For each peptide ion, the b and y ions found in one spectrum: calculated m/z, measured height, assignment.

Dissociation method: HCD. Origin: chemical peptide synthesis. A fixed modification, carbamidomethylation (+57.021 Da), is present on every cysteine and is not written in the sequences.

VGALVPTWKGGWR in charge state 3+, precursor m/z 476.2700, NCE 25
664.367	1.00 <y12++>
494.262	0.73 <y8++>
635.856	0.37 <y11++>
543.796	0.35 <y9++>
987.516	0.31 <y8>
157.097	0.20 <b2>
600.338	0.17 <y10++>
341.218	0.11 <b4>
228.134	0.10 <b3>
475.241	0.05 <y4>
440.287	0.02 <b5>
445.735	0.02 <y7++>
603.336	0.02 <y5>
789.415	0.02 <y6>
890.463	0.02 <y7>
175.119	0.01 <y1>
1086.584	0.01 <y9>

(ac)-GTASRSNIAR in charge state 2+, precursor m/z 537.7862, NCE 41
175.119	1.00 <y1>
437.746	0.26 <y8++>
716.416	0.25 <y6>
358.712	0.22 <y6++>
201.087	0.18 <b2>
560.315	0.17 <y5>
359.156	0.15 <b4>
900.453	0.11 <b9>
874.485	0.07 <y8>
246.156	0.03 <y2>

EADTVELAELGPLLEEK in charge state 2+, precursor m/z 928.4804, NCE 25
785.440	1.00 <y7>
1098.604	0.61 <y10>
1340.731	0.51 <y12>
1027.567	0.43 <y9>
898.524	0.32 <y8>
728.419	0.31 <y6>
1211.688	0.30 <y11>
958.436	0.21 <b9>
758.357	0.18 <b7>
516.230	0.17 <b5>
645.273	0.17 <b6>
829.394	0.17 <b8>
1071.520	0.15 <b10>
405.198	0.14 <y3>
417.162	0.11 <b4>
518.282	0.09 <y4>
1439.799	0.09 <y13>
276.155	0.08 <y2>
1128.542	0.08 <b11>
316.114	0.05 <b3>
147.113	0.04 <y1>
201.087	0.02 <b2>
1338.679	0.02 <b13>
1451.763	0.02 <b14>
1540.847	0.02 <y14>
514.287	0.01 <y9++>
1580.805	0.01 <b15>

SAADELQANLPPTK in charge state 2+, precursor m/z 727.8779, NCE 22
442.266	1.00 <y4>
1013.490	0.49 <b10>
868.489	0.21 <y8>
740.430	0.19 <y7>
981.573	0.12 <y9>
587.267	0.09 <b6>
147.113	0.08 <y1>
669.393	0.08 <y6>
474.183	0.07 <b5>
715.326	0.07 <b7>
555.350	0.06 <y5>
1110.615	0.06 <y10>
159.076	0.05 <b2>
345.140	0.05 <b4>
345.213	0.05 <y3>
648.843	0.05 <y12++>
786.363	0.05 <b8>
900.406	0.05 <b9>
1225.642	0.05 <y11>
1308.643	0.05 <b13>
230.114	0.03 <b3>
1296.679	0.02 <y12>

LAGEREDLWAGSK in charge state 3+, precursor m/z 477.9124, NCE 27
659.823	1.00 <y12++>
624.304	0.95 <y11++>
185.128	0.08 <b2>
362.203	0.05 <y4>
291.166	0.04 <y3>
548.283	0.03 <y5>
771.363	0.03 <b7>
147.113	0.02 <y1>
234.145	0.02 <y2>
531.272	0.02 <y9++>
661.367	0.02 <y6>
884.447	0.02 <b8>
595.794	0.01 <y10++>

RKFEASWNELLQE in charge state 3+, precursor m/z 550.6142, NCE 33
574.778	1.00 <b9++>
148.060	0.47 <y1>
631.330	0.40 <y5>
276.119	0.24 <y2>
510.257	0.22 <b8++>
1148.548	0.12 <b9>
632.352	0.09 <b5>
905.463	0.07 <b7>
1261.632	0.07 <b10>
719.383	0.06 <b6>
453.235	0.05 <b7++>
687.862	0.05 <b11++>
389.203	0.04 <y3>
1019.506	0.04 <b8>
432.272	0.02 <b3>
1374.716	0.02 <b11>
285.203	0.01 <b2>
751.891	0.01 <b12++>

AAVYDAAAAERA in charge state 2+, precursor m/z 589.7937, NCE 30
937.437	1.00 <y9>
774.374	0.89 <y8>
659.347	0.58 <y7>
588.310	0.55 <y6>
242.150	0.43 <b3>
517.273	0.42 <y5>
143.081	0.28 <b2>
446.236	0.26 <y4>
1036.506	0.15 <y10>
375.199	0.08 <y3>
246.156	0.06 <y2>
520.240	0.06 <b5>
469.222	0.04 <y9++>
518.757	0.03 <y10++>